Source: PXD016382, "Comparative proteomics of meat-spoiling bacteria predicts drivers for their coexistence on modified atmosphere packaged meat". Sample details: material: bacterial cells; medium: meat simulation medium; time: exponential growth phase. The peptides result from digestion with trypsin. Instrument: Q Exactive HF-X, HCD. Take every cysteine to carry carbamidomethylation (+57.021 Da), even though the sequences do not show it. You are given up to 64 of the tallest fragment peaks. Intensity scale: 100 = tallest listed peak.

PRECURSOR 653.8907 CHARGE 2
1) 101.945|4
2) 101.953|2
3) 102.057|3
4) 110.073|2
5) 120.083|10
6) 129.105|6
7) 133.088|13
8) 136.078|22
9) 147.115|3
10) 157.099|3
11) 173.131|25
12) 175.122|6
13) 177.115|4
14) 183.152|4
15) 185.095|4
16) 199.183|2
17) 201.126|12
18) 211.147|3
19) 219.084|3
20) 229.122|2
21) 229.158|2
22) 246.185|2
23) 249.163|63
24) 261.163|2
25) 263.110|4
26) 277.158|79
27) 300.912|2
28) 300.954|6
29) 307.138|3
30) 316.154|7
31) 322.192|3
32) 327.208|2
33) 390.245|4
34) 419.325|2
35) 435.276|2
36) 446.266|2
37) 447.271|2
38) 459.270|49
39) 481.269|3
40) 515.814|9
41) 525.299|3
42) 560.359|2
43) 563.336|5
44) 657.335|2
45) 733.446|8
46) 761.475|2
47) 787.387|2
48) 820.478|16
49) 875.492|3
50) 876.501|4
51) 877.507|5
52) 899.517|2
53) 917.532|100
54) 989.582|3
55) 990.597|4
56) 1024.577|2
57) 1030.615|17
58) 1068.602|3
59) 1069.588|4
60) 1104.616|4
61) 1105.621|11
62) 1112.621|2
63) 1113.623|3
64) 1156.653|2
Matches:
1. LYLPSGLQLFR (prob. 99%)
Elemental formula: C63H99N15O15
Precursor mass error: +17.1 ppm
Share of listed intensity explained: 70%
Cleavages seen: 8 of 10
Taxon: Brochothrix thermosphacta
Matched peaks: 120.083 imm F, 136.078 imm Y, 157.099 internal-PS-CO, 175.122 y1+, 183.152 internal-LP-CO, 185.095 internal-PS, 211.147 internal-LP, 249.163 a2+, 261.163 internal-LF, 277.158 b2+, 322.192 y2+, 390.245 b3+, 435.276 y3+, 459.270 y8++, 515.814 y9++, 563.336 y4+, 733.446 y6+, 820.478 y7+, 899.517 y8-H2O+, 917.532 y8+, 1030.615 y9+